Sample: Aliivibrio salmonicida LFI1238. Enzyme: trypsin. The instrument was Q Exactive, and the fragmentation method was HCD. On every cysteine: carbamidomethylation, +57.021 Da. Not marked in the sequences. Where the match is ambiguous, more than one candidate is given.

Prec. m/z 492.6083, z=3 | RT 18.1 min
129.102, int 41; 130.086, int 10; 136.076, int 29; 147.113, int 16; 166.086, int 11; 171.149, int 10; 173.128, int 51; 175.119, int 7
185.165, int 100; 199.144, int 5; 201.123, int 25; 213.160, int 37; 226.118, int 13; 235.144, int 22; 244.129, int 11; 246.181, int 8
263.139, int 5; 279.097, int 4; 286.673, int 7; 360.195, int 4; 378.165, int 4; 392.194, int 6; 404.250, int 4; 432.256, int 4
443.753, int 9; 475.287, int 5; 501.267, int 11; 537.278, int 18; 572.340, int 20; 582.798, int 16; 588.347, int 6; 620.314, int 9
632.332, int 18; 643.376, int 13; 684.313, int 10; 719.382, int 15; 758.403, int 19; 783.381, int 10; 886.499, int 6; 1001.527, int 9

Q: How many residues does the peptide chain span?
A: Length: 14 residues.

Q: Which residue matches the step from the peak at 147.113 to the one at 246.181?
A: The gap amounts to 99.068; the matching residue is valine (V) at residue mass 99.068.

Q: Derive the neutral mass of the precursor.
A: 1474.803 Da, from (m/z − 1.00728) × 3.

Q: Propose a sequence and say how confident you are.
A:
1) LVVYDKDAPAGTVK (prob. 0.99)

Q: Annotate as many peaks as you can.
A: y1-H2O+ at 129.102, y1-NH3+ at 130.086, immonium Y at 136.076, y1+ at 147.113, internal-VV-CO at 171.149, internal-TV-CO at 173.128, a2+ at 185.165, internal-VV at 199.144, internal-TV at 201.123, b2+ at 213.160, internal-PAG at 226.118, internal-VY-CO at 235.144, internal-DK at 244.129, y2+ at 246.181, internal-VY at 263.139, internal-YD at 279.097, y6++ at 286.673, internal-VYD at 378.165, y4+ at 404.250, y9++ at 443.753, b4+ at 475.287, b9++ at 501.267, y6+ at 572.340, y11++ at 582.798, y12++ at 632.332, y7+ at 643.376, y8+ at 758.403, y9+ at 886.499, b9+ at 1001.527